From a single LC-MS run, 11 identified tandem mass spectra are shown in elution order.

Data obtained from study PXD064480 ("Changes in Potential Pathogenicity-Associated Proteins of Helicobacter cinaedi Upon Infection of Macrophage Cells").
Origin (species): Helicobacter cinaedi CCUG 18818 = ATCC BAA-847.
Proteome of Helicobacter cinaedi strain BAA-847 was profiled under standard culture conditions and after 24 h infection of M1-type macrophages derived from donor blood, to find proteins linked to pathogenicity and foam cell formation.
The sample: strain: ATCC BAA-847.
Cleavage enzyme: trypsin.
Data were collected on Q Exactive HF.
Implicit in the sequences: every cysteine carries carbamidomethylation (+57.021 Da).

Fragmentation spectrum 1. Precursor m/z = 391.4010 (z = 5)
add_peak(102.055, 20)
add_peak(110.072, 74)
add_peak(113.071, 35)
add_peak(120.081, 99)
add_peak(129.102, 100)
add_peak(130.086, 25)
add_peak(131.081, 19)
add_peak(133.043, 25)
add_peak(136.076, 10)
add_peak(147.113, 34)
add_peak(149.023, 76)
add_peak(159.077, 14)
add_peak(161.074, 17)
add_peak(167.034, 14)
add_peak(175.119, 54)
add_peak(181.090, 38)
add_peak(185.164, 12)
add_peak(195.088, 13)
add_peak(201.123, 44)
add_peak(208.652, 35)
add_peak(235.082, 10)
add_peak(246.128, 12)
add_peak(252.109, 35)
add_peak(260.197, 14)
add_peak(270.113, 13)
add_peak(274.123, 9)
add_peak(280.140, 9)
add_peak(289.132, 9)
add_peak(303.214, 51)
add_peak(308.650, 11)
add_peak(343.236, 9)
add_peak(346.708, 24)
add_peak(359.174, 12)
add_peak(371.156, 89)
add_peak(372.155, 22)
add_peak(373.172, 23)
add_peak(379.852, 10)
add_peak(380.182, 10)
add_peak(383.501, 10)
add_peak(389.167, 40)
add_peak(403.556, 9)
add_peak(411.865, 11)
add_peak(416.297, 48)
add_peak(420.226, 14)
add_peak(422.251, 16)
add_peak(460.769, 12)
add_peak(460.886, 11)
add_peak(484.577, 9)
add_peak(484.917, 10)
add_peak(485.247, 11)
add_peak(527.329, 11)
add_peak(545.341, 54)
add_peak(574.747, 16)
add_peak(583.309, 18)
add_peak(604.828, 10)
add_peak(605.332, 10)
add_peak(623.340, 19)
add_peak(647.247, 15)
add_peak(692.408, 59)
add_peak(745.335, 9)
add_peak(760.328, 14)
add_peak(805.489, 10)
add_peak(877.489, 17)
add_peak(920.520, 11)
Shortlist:
  HNHLGGECKDIFELKR	99%
Matched intensity: 56% | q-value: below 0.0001
Ion assignments: 175.119 (y1), 303.214 (y2), 416.297 (y3), 208.652 (y3 2+), 545.341 (y4), 692.408 (y5), 346.708 (y5 2+), 805.489 (y6), 920.520 (y7), 460.769 (y7 2+), 604.828 (y9 2+), 403.556 (y9 3+), 484.577 (y12 3+), 252.109 (b2), 389.167 (b3), 195.088 (b3 2+), 280.140 (b5 2+), 308.650 (b6 2+), 745.335 (b7), 373.172 (b7 2+), 574.747 (b10 2+), 383.501 (b10 3+), 527.329 (y4-H2O), 235.082 (b2-NH3), 371.156 (b3-H2O), 289.132 (CK internal), 102.055 (imm(E)), 110.072 (imm(H)), 120.081 (imm(F)), 133.043 (imm(C(cam))), 605.332 (y9 2+ iso1)

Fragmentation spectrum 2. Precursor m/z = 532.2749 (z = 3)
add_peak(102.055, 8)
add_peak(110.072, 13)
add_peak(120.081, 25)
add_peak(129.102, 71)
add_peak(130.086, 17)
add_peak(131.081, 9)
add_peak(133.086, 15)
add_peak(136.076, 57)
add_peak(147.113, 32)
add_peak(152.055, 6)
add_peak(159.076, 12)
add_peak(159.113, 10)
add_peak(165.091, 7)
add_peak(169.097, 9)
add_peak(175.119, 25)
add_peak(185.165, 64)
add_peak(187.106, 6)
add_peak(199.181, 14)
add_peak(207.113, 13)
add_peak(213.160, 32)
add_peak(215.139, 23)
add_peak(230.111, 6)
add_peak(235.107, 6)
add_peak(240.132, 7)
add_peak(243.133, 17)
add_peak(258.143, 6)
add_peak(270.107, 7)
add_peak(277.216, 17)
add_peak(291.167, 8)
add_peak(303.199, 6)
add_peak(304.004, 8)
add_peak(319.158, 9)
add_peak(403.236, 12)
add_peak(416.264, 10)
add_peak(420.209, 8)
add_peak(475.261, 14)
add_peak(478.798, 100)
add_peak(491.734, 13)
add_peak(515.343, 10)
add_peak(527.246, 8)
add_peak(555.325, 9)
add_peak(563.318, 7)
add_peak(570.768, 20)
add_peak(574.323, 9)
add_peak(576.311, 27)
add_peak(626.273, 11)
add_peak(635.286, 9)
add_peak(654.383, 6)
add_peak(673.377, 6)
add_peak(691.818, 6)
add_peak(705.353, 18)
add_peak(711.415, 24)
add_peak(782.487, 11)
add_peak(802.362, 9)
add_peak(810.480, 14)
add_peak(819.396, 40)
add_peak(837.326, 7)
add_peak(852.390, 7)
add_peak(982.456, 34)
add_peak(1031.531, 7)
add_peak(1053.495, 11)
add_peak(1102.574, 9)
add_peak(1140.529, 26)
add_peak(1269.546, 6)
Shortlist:
  VLLESAYNETGKDR	99%
Matched intensity: 46% | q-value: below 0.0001
Ion assignments: 175.119 (y1), 475.261 (y4), 576.311 (y5), 705.353 (y6), 819.396 (y7), 982.456 (y8), 491.734 (y8 2+), 1053.495 (y9), 527.246 (y9 2+), 1140.529 (y10), 570.768 (y10 2+), 635.286 (y11 2+), 213.160 (b2), 802.362 (y7-NH3), 185.165 (a2), 131.081 (SA-CO internal), 159.076 (SA internal), 207.113 (AY-CO internal), 215.139 (LE-CO internal), 235.107 (AY internal), 243.133 (LE internal), 102.055 (imm(E)), 136.076 (imm(Y))

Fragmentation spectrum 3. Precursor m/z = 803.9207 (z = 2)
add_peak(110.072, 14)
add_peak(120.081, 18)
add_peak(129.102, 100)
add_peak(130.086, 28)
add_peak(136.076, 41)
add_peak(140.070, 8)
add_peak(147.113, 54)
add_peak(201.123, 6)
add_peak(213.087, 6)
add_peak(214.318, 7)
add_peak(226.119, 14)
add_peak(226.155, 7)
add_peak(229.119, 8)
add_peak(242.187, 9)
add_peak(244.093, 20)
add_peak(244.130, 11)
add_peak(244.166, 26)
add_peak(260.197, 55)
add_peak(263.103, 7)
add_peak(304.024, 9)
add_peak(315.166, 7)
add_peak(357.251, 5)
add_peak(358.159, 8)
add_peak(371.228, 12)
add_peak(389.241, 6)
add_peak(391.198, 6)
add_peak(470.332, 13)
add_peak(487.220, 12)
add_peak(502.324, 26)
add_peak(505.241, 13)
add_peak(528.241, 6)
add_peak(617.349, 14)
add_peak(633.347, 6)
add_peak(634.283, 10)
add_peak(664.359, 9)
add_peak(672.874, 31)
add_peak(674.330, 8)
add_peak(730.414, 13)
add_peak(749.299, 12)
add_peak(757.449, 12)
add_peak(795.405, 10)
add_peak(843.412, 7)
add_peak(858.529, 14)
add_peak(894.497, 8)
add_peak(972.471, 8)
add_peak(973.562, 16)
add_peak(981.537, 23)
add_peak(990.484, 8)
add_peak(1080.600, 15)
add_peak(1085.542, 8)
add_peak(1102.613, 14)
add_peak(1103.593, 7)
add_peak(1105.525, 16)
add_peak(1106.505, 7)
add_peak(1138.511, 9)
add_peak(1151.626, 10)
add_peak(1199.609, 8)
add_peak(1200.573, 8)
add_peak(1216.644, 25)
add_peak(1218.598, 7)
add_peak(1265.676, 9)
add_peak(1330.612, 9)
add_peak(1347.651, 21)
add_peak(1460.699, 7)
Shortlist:
  FDKNEDKIDLEIK	99%
Matched intensity: 67% | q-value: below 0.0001
Ion assignments: 147.113 (y1), 260.197 (y2), 389.241 (y3), 502.324 (y4), 617.349 (y5), 858.529 (y7), 973.562 (y8), 1102.613 (y9), 1216.644 (y10), 672.874 (y11 2+), 263.103 (b2), 391.198 (b3), 505.241 (b4), 634.283 (b5), 749.299 (b6), 990.484 (b8), 1105.525 (b9), 1218.598 (b10), 1347.651 (b11), 674.330 (b11 2+), 129.102 (y1-H2O), 130.086 (y1-NH3), 242.187 (y2-H2O), 371.228 (y3-H2O), 1199.609 (y10-NH3), 664.359 (y11-NH3 2+), 972.471 (b8-H2O), 1200.573 (b10-H2O), 1330.612 (b11-NH3), 795.405 (parent-NH3 2+), 201.123 (ID-CO internal), 229.119 (ID internal), 244.093 (NE internal), 244.130 (DK internal), 358.159 (DLE internal), 120.081 (imm(F))

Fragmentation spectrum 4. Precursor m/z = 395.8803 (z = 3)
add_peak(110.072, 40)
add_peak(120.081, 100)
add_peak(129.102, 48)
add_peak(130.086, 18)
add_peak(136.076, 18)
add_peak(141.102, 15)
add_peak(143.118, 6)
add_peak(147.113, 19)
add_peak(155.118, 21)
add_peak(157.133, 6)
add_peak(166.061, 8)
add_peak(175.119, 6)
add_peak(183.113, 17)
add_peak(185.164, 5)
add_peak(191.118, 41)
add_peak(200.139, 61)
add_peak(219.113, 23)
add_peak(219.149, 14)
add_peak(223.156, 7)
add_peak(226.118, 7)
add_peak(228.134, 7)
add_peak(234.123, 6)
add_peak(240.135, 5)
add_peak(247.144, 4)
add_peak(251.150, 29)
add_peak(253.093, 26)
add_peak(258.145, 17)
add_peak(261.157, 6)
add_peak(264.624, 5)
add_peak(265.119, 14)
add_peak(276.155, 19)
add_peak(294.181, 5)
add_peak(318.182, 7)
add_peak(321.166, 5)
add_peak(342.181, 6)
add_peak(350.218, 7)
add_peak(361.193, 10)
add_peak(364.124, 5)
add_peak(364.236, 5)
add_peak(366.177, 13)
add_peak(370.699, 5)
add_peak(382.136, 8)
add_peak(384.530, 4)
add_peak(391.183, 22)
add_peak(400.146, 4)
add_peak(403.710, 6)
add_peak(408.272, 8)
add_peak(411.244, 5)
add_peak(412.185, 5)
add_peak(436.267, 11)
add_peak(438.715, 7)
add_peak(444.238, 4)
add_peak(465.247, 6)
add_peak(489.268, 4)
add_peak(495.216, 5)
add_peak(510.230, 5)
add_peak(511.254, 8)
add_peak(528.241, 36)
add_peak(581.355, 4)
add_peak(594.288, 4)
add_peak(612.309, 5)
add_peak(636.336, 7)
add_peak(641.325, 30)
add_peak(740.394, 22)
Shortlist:
  NIAFVIHDEK	99%
Matched intensity: 73% | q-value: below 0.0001
Ion assignments: 147.113 (y1), 276.155 (y2), 391.183 (y3), 528.241 (y4), 264.624 (y4 2+), 641.325 (y5), 321.166 (y5 2+), 740.394 (y6), 370.699 (y6 2+), 444.238 (y7 2+), 228.134 (b2), 129.102 (y1-H2O), 130.086 (y1-NH3), 258.145 (y2-H2O), 510.230 (y4-H2O), 511.254 (b9-H2O 2+), 200.139 (a2), 191.118 (AF-CO internal), 219.113 (AF internal), 219.149 (FV-CO internal), 223.156 (IH-CO internal), 247.144 (FV internal), 251.150 (IH internal), 253.093 (HD internal), 318.182 (AFV internal), 350.218 (VIH internal), 364.124 (HDE-H2O internal), 366.177 (IHD internal), 382.136 (HDE internal), 465.247 (VIHD internal), 495.216 (IHDE internal), 110.072 (imm(H)), 120.081 (imm(F))

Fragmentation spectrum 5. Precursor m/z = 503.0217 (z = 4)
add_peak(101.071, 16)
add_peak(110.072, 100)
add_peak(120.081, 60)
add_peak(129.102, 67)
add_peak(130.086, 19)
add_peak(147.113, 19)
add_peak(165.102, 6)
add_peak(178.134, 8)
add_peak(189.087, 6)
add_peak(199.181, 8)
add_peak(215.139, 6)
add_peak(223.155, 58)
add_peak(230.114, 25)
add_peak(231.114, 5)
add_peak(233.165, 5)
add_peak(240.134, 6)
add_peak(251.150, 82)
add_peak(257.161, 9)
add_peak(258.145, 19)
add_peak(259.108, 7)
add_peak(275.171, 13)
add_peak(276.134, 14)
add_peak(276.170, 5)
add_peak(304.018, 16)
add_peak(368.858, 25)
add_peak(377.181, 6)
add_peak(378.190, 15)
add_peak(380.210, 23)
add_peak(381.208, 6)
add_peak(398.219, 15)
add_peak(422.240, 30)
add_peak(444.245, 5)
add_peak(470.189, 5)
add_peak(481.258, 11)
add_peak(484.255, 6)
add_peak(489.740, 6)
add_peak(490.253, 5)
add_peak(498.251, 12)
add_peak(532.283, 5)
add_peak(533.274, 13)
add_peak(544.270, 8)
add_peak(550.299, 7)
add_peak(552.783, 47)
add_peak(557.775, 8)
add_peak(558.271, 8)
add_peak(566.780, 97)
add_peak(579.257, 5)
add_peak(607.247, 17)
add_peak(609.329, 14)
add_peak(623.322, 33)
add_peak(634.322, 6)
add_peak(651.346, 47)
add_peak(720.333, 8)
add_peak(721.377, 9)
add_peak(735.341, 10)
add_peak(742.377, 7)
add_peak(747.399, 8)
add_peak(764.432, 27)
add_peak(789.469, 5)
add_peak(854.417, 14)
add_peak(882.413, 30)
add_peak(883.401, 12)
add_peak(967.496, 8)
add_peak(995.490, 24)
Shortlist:
  HLFKPENEHIITQFQK	99%
Matched intensity: 77% | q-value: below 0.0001
Ion assignments: 147.113 (y1), 275.171 (y2), 422.240 (y3), 550.299 (y4), 651.346 (y5), 764.432 (y6), 742.377 (y12 2+), 251.150 (b2), 398.219 (b3), 995.490 (b8), 498.251 (b8 2+), 566.780 (b9 2+), 378.190 (b9 3+), 623.322 (b10 2+), 129.102 (y1-H2O), 130.086 (y1-NH3), 257.161 (y2-H2O), 258.145 (y2-NH3), 533.274 (y4-NH3), 634.322 (y5-NH3), 747.399 (y6-NH3), 380.210 (b3-H2O), 489.740 (b8-NH3 2+), 557.775 (b9-H2O 2+), 558.271 (b9-NH3 2+), 721.377 (b12-H2O 2+), 223.155 (a2), 967.496 (a8), 215.139 (IT internal), 230.114 (TQ internal), 276.134 (QF internal), 276.170 (FK internal), 377.181 (TQF internal), 470.189 (PENE internal), 607.247 (PENEH internal), 720.333 (PENEHI internal), 101.071 (imm(Q)), 110.072 (imm(H)), 120.081 (imm(F))

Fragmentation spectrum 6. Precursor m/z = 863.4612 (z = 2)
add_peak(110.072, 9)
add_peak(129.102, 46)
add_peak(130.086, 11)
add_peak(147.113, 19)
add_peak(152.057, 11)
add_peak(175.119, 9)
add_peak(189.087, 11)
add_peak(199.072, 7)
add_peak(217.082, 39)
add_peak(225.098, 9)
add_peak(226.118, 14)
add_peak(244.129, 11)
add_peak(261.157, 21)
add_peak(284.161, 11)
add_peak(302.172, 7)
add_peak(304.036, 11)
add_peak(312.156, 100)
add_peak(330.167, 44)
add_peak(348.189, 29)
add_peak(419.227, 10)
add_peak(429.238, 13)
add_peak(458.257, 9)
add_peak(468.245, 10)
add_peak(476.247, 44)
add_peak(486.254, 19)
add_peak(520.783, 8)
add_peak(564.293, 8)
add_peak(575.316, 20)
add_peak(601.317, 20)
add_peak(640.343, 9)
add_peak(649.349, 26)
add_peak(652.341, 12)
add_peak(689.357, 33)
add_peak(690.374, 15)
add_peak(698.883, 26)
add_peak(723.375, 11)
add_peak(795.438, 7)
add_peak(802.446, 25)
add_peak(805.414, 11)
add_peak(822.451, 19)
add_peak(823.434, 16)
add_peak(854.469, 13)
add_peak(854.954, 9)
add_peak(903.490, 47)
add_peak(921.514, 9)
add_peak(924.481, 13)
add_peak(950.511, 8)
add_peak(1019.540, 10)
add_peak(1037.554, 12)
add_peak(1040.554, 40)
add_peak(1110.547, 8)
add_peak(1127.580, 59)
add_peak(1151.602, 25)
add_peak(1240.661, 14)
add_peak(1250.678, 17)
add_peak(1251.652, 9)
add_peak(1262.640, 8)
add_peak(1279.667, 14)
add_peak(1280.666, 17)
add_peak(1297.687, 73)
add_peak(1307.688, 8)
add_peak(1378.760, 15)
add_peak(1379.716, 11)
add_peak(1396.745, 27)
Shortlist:
  DTIVGLSHTLNVGASNK	99%
Matched intensity: 87% | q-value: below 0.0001
Ion assignments: 147.113 (y1), 261.157 (y2), 348.189 (y3), 419.227 (y4), 476.247 (y5), 575.316 (y6), 689.357 (y7), 802.446 (y8), 903.490 (y9), 1040.554 (y10), 520.783 (y10 2+), 1127.580 (y11), 564.293 (y11 2+), 1240.661 (y12), 1297.687 (y13), 649.349 (y13 2+), 1396.745 (y14), 698.883 (y14 2+), 217.082 (b2), 330.167 (b3), 429.238 (b4), 486.254 (b5), 823.434 (b8), 924.481 (b9), 1037.554 (b10), 1151.602 (b11), 1250.678 (b12), 1307.688 (b13), 129.102 (y1-H2O), 130.086 (y1-NH3), 244.129 (y2-NH3), 1110.547 (y11-NH3), 1279.667 (y13-H2O), 1280.666 (y13-NH3), 640.343 (y13-H2O 2+), 1378.760 (y14-H2O), 1379.716 (y14-NH3), 690.374 (y14-NH3 2+), 199.072 (b2-H2O), 312.156 (b3-H2O), 468.245 (b5-H2O), 805.414 (b8-H2O), 1019.540 (b10-H2O), 189.087 (a2), 302.172 (a3), 795.438 (a8), 854.469 (parent-H2O 2+), 854.954 (parent-NH3 2+), 225.098 (SH internal), 110.072 (imm(H))

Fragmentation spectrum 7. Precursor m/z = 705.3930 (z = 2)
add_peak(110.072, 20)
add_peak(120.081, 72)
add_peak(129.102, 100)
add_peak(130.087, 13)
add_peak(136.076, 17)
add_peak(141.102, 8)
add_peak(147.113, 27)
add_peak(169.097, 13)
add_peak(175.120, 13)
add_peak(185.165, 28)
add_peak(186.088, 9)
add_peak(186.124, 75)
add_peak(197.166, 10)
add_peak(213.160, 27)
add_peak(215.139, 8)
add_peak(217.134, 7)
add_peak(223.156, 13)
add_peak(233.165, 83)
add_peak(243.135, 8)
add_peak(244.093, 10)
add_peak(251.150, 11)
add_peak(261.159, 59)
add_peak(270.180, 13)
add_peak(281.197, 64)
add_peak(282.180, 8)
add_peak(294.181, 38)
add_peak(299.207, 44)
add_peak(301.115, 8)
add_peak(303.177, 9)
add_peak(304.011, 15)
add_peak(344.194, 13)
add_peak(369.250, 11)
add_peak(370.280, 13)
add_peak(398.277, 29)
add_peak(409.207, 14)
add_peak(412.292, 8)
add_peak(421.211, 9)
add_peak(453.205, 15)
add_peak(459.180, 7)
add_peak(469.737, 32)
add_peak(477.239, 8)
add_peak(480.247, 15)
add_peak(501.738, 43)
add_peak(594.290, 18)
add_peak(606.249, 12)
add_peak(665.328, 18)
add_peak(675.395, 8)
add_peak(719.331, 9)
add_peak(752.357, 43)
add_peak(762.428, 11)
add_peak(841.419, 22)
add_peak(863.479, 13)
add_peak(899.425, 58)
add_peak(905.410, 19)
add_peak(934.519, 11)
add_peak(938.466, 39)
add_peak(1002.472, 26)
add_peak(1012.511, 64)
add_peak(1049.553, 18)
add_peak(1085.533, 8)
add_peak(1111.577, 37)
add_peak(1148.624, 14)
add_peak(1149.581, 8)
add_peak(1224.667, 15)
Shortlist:
  GKLVLFSANADFK	99%
Matched intensity: 65% | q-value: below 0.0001
Ion assignments: 147.113 (y1), 294.181 (y2), 409.207 (y3), 480.247 (y4), 594.290 (y5), 665.328 (y6), 752.357 (y7), 899.425 (y8), 1012.511 (y9), 1111.577 (y10), 1224.667 (y11), 186.124 (b2), 299.207 (b3), 398.277 (b4), 129.102 (y1-H2O), 130.087 (y1-NH3), 169.097 (b2-NH3), 281.197 (b3-H2O), 282.180 (b3-NH3), 370.280 (a4), 185.165 (LV-CO internal), 186.088 (AN internal), 213.160 (LV internal), 233.165 (LF-CO internal), 261.159 (LF internal), 301.115 (NAD internal), 120.081 (imm(F))

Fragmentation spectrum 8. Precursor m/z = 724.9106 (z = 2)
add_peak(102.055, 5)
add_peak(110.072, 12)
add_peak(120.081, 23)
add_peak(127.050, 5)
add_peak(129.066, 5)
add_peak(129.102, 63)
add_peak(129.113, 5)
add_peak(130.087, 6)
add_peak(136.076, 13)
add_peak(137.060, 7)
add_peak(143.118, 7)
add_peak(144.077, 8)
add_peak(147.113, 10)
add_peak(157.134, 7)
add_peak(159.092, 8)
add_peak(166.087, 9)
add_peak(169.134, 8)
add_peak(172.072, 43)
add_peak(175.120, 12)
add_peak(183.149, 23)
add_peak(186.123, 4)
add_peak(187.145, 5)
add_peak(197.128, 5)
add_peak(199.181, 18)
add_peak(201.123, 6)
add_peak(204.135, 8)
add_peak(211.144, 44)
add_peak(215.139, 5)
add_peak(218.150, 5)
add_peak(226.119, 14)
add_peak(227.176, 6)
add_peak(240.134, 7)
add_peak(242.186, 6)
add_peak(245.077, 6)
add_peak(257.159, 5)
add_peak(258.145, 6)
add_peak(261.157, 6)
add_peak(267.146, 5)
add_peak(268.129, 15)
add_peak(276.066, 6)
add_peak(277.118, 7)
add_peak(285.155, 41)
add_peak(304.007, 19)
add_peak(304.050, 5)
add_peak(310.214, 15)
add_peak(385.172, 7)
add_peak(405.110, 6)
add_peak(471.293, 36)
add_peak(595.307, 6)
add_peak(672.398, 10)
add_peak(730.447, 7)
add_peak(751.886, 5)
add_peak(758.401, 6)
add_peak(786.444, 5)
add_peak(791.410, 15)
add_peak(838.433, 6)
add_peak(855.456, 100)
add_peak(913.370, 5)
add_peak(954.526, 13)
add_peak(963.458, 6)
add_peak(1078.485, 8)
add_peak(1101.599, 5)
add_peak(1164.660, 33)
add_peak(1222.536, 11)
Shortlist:
  NGIPIVPGTEPLNK	99%
Matched intensity: 51% | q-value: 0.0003
Ion assignments: 147.113 (y1), 261.157 (y2), 471.293 (y4), 758.401 (y7), 855.456 (y8), 954.526 (y9), 1164.660 (y11), 172.072 (b2), 285.155 (b3), 129.102 (y1-H2O), 130.087 (y1-NH3), 838.433 (y8-NH3), 267.146 (b3-H2O), 268.129 (b3-NH3), 144.077 (a2), 257.159 (a3), 310.214 (PIV internal), 385.172 (PGTE internal), 595.307 (PGTEPL internal), 102.055 (imm(E))

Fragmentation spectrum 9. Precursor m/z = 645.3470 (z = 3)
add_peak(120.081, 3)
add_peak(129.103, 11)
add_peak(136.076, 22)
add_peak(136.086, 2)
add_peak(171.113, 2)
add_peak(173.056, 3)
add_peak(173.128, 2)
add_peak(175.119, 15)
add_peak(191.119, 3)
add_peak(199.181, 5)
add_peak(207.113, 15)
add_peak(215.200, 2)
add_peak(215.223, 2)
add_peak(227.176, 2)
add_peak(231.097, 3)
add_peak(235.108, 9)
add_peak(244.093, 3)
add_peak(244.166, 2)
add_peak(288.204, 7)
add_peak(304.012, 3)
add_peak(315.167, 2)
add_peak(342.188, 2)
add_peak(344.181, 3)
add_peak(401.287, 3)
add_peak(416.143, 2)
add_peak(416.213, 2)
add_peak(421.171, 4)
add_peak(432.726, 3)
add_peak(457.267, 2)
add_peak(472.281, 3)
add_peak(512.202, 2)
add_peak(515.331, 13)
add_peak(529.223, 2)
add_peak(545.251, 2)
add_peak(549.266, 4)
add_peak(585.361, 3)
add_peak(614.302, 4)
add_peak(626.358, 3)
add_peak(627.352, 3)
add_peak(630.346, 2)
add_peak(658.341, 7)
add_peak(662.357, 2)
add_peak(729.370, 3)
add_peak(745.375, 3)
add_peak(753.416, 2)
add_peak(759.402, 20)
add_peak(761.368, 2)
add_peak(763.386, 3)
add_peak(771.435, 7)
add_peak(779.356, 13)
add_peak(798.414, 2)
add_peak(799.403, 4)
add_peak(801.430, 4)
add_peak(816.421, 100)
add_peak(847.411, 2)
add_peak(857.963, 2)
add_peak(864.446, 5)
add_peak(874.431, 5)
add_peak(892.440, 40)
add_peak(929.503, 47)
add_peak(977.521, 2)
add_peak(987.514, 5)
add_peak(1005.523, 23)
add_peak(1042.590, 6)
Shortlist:
  YAGEKTELIIGDENLIR	99%
Matched intensity: 81% | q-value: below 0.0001
Ion assignments: 175.119 (y1), 288.204 (y2), 401.287 (y3), 515.331 (y4), 759.402 (y6), 816.421 (y7), 929.503 (y8), 1042.590 (y9), 235.108 (b2), 421.171 (b4), 549.266 (b5), 779.356 (b7), 892.440 (b8), 1005.523 (b9), 626.358 (y5-H2O), 627.352 (y5-NH3), 798.414 (y7-H2O), 799.403 (y7-NH3), 874.431 (b8-H2O), 987.514 (b9-H2O), 207.113 (a2), 864.446 (a8), 171.113 (IG internal), 173.056 (GD internal), 199.181 (LI-CO internal), 227.176 (LI internal), 231.097 (TE internal), 244.093 (EN internal), 315.167 (GEK internal), 344.181 (TEL internal), 416.143 (GDEN internal), 416.213 (GEKT internal), 457.267 (TELI internal), 136.076 (imm(Y))

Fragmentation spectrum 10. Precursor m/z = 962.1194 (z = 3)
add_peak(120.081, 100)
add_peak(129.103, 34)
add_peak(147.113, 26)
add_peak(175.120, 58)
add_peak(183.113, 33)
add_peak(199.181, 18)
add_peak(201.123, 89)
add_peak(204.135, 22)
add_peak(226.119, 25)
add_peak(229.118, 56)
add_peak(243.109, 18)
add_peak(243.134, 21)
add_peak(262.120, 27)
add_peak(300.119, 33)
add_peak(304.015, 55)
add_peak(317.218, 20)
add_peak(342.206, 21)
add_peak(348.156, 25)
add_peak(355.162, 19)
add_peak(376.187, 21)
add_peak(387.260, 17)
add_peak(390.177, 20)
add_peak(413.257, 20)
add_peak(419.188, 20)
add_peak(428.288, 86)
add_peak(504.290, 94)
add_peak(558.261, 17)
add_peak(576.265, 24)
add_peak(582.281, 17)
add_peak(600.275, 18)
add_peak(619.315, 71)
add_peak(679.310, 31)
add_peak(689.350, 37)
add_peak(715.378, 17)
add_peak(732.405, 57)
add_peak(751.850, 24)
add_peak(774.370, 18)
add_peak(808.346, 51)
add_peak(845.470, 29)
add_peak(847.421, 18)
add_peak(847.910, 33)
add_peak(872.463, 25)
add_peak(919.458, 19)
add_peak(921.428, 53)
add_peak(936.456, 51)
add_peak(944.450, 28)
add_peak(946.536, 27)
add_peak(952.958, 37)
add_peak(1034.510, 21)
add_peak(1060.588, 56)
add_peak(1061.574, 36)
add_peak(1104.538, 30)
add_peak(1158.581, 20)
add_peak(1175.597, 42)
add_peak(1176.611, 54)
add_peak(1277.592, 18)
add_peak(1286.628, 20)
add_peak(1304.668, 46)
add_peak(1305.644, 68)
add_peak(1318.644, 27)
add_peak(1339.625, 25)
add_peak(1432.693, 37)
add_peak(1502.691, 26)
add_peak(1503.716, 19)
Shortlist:
  SKQNM[Oxidation]AFIPSDFPQENLIESCDLGK	90%
Matched intensity: 23% | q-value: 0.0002
Ion assignments: 147.113 (y1), 204.135 (y2), 317.218 (y3), 679.310 (y6), 808.346 (y7), 921.428 (y8), 1034.510 (y9), 1277.592 (y11), 1502.691 (y13), 751.850 (y13 2+), 936.456 (b8), 129.103 (y1-H2O), 872.463 (b8-CH4SO), 120.081 (imm(F))

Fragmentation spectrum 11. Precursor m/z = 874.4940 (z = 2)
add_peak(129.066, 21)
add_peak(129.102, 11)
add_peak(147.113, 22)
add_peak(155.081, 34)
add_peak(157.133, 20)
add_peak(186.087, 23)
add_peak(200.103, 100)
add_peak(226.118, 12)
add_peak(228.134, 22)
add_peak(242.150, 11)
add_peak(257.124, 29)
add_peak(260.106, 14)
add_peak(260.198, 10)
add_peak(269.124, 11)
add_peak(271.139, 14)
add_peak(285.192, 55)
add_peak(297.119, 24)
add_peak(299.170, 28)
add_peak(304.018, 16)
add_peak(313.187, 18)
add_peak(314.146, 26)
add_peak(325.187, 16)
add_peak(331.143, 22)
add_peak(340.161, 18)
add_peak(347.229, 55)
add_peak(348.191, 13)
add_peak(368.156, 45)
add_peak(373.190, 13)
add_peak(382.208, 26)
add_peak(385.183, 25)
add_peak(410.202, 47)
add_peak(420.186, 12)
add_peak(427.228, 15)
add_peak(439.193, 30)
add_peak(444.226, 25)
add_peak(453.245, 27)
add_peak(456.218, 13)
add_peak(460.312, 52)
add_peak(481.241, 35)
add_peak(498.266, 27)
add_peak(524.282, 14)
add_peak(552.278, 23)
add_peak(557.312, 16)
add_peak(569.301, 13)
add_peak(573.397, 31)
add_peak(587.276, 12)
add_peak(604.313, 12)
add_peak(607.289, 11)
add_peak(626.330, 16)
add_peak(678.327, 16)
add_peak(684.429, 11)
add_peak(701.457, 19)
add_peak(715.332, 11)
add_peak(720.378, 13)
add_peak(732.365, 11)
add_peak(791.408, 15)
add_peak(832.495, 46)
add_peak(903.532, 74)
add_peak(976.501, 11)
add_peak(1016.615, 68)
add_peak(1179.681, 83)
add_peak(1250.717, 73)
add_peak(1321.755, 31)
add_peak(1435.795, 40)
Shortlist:
  AGAINAAYLAMQILSLK	99%
Matched intensity: 70% | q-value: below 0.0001
Ion assignments: 147.113 (y1), 260.198 (y2), 347.229 (y3), 460.312 (y4), 573.397 (y5), 701.457 (y6), 832.495 (y7), 903.532 (y8), 1016.615 (y9), 1179.681 (y10), 1250.717 (y11), 1321.755 (y12), 1435.795 (y13), 129.066 (b2), 200.103 (b3), 313.187 (b4), 427.228 (b5), 498.266 (b6), 569.301 (b7), 732.365 (b8), 129.102 (y1-H2O), 684.429 (y6-NH3), 410.202 (b5-NH3), 481.241 (b6-NH3), 552.278 (b7-NH3), 285.192 (a4), 186.087 (NA internal), 228.134 (IN internal), 242.150 (QI internal), 257.124 (NAA internal), 260.106 (MQ internal), 299.170 (AIN internal), 331.143 (AMQ internal), 348.191 (AYL internal), 373.190 (MQI internal), 420.186 (NAAY internal), 444.226 (LAMQ internal)